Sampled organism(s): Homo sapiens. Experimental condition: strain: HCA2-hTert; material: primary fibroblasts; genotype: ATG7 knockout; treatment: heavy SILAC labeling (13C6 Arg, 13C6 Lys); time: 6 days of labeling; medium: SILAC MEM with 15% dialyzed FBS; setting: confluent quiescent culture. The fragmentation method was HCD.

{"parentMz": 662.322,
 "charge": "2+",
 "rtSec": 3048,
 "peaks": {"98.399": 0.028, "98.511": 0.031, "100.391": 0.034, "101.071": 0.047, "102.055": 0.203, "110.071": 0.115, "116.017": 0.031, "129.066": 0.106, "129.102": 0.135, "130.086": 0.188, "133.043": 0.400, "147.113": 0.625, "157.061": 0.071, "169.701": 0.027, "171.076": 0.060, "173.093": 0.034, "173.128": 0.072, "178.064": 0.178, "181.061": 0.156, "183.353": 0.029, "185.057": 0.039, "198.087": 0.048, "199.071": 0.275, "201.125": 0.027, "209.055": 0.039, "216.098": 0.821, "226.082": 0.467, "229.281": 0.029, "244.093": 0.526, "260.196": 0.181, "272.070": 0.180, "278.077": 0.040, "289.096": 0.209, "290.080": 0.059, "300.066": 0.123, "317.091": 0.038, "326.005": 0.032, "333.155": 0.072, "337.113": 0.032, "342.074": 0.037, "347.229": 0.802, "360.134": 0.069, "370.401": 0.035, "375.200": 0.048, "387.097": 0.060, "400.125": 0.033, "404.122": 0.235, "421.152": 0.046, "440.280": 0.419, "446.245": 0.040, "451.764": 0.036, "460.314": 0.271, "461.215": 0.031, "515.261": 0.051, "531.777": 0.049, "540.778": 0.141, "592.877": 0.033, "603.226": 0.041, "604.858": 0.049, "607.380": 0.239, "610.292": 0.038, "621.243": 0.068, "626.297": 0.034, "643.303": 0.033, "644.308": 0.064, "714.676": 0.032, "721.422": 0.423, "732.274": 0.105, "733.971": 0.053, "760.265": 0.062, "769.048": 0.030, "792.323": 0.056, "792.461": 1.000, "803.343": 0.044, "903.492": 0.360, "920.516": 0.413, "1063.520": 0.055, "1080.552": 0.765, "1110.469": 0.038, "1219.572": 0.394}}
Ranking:
* NEC[Carbamidomethyl]QANFISIK | 99%
Mods: carbamidomethylation on C3 | Formula: C56H90N16O19S | Calculated monoisotopic mass: 1322.6289 Da | Neutral mass: 1322.629 Da | Order taken from the database: N1-E2
Peak assignments: immonium Q (101.071); immonium E (102.055); y1-H2O (129.102); y1-NH3 (130.086); immonium C(cam) (133.043); y1 (147.113); a2 (216.098); b2-H2O (226.082); b2 (244.093); y2 (260.196); internal EC[Carbamidomethyl]-H2O (272.070); internal C[Carbamidomethyl]Q (289.096); internal EC[Carbamidomethyl] (290.080); internal ANF (333.155); y3 (347.229); internal C[Carbamidomethyl]QA (360.134); internal NFI (375.200); b3-NH3 (387.097); b3 (404.122); y4 (460.314); internal QANF (461.215); y9-H2O^2 (531.777); y9^2 (540.778); b5 (603.226); y5 (607.380); y6 (721.422); y7 (792.461); y8-NH3 (903.492); y8 (920.516); y9-NH3 (1063.520); y9 (1080.552)